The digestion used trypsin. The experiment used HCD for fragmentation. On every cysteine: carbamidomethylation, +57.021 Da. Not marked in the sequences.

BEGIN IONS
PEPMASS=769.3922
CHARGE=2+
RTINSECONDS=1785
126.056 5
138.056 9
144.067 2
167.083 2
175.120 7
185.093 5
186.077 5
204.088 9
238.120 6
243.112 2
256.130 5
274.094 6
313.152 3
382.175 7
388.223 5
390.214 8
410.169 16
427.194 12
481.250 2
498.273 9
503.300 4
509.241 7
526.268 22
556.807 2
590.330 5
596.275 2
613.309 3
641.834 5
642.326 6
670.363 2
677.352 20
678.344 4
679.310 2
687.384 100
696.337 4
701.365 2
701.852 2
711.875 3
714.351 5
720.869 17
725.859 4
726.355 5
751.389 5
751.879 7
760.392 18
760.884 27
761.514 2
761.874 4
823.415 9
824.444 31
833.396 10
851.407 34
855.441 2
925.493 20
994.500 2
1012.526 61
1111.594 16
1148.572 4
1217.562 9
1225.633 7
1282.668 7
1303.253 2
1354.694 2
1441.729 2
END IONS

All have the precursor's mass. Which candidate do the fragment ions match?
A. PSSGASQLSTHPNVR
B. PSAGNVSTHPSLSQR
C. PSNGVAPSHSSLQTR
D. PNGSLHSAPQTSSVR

B
b and y ions with a match: 5 for A, 22 for B, 6 for C and 3 for D.

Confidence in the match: almost certain, 99%
Assignments: 687.384 [y6]; 1012.526 [y9]; 851.407 [b9]; 824.444 [y7]; 760.884 [prec-NH3(2+)]; 526.268 [b6]; 677.352 [y13(2+)]; 925.493 [y8]; 760.392 [prec-H2O(2+)]; 720.869 [y14(2+)]; 410.169 [b5-NH3]; 1111.594 [y10]; 427.194 [b5]; 833.396 [b9-H2O]; 498.273 [a6]; 823.415 [a9]; 390.214 [y3]; 175.120 [y1]; 1282.668 [y12]; 1225.633 [y11]; 509.241 [b6-NH3]; 238.120 [b3-H2O]; 641.834 [y12(2+)]; 256.130 [b3]; 590.330 [y5]; 185.093 [b2]; 714.351 [b8]; 503.300 [y4]; 696.337 [b8-H2O]; 1148.572 [b12]; 313.152 [b4]; 596.275 [b7-NH3]; 670.363 [y6-NH3]; 243.112 [int(AGN)]; 167.083 [b2-H2O]